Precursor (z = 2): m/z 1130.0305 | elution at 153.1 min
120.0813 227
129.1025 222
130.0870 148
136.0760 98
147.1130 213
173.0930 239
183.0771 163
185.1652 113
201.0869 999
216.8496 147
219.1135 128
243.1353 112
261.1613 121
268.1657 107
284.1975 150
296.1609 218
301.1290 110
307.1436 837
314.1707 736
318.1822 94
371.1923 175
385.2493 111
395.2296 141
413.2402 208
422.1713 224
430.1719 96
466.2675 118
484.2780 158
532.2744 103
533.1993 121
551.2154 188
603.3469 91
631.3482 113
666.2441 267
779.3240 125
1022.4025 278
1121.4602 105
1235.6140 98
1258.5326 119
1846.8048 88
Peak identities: b2 at 201.0869; y2 at 307.1436; b3 at 314.1707; y8 at 1022.4025; y5 at 666.2441; a2 at 173.0930; immonium F at 120.0813; y3 at 422.1713; y1-H2O at 129.1025; b3-H2O at 296.1609; y1 at 147.1130; b4 at 413.2402; y4 at 551.2154; int. LEQ at 371.1923; b2-H2O at 183.0771; b5 at 484.2780; int. ALV at 284.1975; y1-NH3 at 130.0870; b4-H2O at 395.2296; int. AF at 219.1135; y6 at 779.3240; y4-H2O at 533.1993; int. FL at 261.1613; y10 at 1258.5326; b5-H2O at 466.2675; b6 at 631.3482; int. LE at 243.1353; int. VAF at 318.1822; a6 at 603.3469; y15 at 1846.8048
Proposed peptide: EALVAFLEQHVDQLDEDC[+57.0215]K - 0.99
PTMs: carbamidomethylation on C18 | Precursor error: -2.7 ppm | Explained intensity: 87% | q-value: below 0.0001

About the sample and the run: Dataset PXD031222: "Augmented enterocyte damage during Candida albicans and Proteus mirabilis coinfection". The study's record names Candida albicans and Proteus mirabilis HI4320. The sample: strain: HI4320; medium: KBM cell culture medium; treatment: none (unconditioned medium); time: 5 h. Protein digestion was performed with trypsin. Tandem mass spectra were obtained on Q Exactive HF.